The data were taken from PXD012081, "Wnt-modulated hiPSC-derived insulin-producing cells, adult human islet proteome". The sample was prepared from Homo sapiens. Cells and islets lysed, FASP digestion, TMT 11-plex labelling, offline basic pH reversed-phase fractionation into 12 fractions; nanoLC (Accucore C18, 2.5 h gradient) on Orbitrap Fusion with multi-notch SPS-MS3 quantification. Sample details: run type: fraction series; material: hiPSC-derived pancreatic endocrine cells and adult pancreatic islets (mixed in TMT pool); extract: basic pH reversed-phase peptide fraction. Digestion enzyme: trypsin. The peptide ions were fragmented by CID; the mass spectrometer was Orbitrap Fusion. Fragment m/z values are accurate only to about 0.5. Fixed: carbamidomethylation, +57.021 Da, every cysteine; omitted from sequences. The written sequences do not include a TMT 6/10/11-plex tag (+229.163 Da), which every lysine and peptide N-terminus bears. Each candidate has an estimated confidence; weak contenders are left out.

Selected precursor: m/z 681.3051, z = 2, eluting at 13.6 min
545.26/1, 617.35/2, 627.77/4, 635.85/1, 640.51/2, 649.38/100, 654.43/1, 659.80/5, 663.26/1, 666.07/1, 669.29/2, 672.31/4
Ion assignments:
prec-H2O++ 672.31
Best candidate: GEEM(+15.99)TFSCR
Match probability: 0.60
Neutral mass: 1360.596 Da